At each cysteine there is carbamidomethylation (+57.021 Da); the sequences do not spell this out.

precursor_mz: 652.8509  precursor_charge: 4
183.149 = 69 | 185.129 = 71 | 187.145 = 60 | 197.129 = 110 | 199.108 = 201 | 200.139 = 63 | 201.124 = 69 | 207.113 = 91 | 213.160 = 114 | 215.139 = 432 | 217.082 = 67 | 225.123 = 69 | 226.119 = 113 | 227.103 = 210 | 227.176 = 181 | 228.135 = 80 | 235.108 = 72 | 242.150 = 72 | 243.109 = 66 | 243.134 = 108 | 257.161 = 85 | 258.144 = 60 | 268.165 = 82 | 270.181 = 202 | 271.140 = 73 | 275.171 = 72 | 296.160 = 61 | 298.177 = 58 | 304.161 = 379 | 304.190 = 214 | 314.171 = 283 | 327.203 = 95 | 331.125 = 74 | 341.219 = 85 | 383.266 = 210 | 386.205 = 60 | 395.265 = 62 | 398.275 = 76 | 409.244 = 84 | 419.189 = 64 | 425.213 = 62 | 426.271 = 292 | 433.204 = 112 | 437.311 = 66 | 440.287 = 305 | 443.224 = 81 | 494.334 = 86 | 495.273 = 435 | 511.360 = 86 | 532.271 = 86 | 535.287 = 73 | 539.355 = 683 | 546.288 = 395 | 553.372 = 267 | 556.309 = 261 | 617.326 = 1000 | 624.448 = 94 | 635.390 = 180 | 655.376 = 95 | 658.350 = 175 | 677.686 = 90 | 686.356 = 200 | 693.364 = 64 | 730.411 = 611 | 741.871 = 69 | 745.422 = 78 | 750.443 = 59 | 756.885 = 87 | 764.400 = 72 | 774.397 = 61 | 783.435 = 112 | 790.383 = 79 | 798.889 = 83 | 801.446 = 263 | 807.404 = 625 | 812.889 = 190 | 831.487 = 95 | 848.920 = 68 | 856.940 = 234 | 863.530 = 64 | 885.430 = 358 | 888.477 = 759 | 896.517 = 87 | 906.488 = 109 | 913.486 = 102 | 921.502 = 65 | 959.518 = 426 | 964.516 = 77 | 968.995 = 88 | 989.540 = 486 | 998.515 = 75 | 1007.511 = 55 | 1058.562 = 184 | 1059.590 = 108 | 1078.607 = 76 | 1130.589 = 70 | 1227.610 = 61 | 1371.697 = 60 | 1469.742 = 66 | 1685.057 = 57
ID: ATAAQIVQLVNQNQAHLQEYLQK, good, 90%
PTMs: none | Molecular formula: C114H186N34O36 | Calculated monoisotopic mass: 2607.3769 Da | Error: -0.9 ppm | Intensity explained: 17% | Bond coverage: 10 of 22 | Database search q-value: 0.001 | Protein: Slr0151 protein (slr0151, P74450) | Position in protein: 81-103 | Taxon: Synechocystis sp. | Observed mass: 2607.374 Da | Order not fixed by the main ion series: A1-Q5, N11-Q12, N13-A15, L17-L21, Q22-K23
Fragment assignments: 226.119 b3-H2O+, 257.161 y2-H2O+, 258.144 y2-NH3+, 275.171 y2+, 425.213 b5-H2O+, 443.224 b5+, 556.309 b6+, 655.376 b7+, 686.356 y11++, 741.871 y12-NH3++, 783.435 b8+, 798.889 y13-NH3++, 807.404 y13++, 856.940 y14++, 896.517 b9+, 913.486 y15++, 921.502 y7+, 968.995 y16-NH3++, 1058.562 y8+, 1371.697 y11+

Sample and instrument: Organism: Synechocystis sp. PCC 6803 substr. GT-I. Sample conditions: strain: PCC 6803 substrain GT-I; material: cells; medium: BG-11; setting: turbidostat photobioreactor, artificial day-night light regime, 7% CO2. Proteins were digested with trypsin. Instrument: Q Exactive HF, HCD.